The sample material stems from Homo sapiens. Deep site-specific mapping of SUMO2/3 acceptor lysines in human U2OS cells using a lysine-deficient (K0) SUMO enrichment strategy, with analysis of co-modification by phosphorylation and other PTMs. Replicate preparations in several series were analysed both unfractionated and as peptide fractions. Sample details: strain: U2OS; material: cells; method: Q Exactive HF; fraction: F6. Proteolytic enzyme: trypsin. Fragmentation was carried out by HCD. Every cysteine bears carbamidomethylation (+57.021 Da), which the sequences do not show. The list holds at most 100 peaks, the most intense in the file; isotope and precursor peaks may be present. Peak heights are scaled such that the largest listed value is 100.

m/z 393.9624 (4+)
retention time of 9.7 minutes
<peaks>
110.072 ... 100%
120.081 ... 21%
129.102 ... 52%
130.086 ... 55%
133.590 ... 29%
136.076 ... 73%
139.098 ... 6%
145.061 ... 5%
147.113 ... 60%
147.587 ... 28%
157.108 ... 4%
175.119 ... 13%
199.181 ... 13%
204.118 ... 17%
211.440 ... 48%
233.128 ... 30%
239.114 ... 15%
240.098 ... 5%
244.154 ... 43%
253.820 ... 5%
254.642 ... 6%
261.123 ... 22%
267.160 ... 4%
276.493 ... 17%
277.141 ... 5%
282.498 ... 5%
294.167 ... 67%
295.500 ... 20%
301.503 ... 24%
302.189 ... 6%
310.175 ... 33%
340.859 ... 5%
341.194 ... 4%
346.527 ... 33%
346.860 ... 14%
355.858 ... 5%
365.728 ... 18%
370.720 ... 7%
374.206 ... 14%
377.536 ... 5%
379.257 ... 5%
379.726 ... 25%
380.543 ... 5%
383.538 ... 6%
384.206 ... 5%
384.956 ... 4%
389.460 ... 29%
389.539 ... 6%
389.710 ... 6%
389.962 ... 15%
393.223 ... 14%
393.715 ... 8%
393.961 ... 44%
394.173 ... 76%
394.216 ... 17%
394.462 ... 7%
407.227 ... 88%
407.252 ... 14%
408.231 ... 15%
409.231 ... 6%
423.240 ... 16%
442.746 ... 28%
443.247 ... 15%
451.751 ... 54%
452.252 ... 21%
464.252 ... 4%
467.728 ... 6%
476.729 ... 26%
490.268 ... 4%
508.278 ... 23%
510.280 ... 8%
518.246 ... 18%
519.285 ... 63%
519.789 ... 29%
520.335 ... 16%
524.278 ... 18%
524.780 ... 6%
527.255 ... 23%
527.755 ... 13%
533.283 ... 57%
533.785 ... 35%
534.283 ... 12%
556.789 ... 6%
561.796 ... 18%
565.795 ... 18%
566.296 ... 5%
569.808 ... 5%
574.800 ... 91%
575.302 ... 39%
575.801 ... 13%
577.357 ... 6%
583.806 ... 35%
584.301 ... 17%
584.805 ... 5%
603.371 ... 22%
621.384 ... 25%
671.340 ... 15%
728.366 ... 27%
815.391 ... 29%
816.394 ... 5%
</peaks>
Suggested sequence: RHIITHSGYTPYK (confidence 99%)
Formula: C72H109N21O19
Monoisotopic mass: 1571.8209 Da
Mass error: -0.2 ppm
Species: Homo sapiens
Observed mass: 1571.820 Da
Fragment annotation:
110.072	Imm-H
129.102	y_1-H2O
130.086	y_1-NH3
136.076	Imm-Y
145.061	internal-SG
147.113	y_1
147.587	b_2++
204.118	y_3++
233.128	internal-PY-CO
239.114	internal-TH
254.642	y_4++
261.123	internal-PY
277.141	b_2-NH3
282.498	b_7+++
294.167	b_2
301.503	b_8+++
302.189	b_5-H2O++
310.175	y_2
355.858	b_9+++
370.720	b_6-H2O++
379.257	a_3
379.726	b_6++
389.460	parent-H2O++++
389.539	b_10+++
389.710	parent-NH3++++
393.961	parent++++
394.216	parent++++ M+1
407.227	y_3
407.252	b_3
408.231	y_3 M+1
409.231	y_3 M+2
423.240	b_7++
442.746	b_8-H2O++
443.247	b_8-H2O++ M+1
451.751	b_8++
452.252	b_8++ M+1
467.728	y_8-H2O++
476.729	y_8++
490.268	y_4-H2O
508.278	y_4
518.246	y_9-H2O++
520.335	b_4
524.278	b_9-H2O++
524.780	b_9-H2O++ M+1
527.255	y_9++
527.755	y_9++ M+1
533.283	b_9++
533.785	b_9++ M+1
534.283	b_9++ M+2
574.800	b_10-H2O++
575.302	b_10-H2O++ M+1
575.801	b_10-H2O++ M+2
583.806	b_10++
603.371	b_5-H2O
621.384	b_5
671.340	y_5
728.366	y_6
815.391	y_7
816.394	y_7 M+1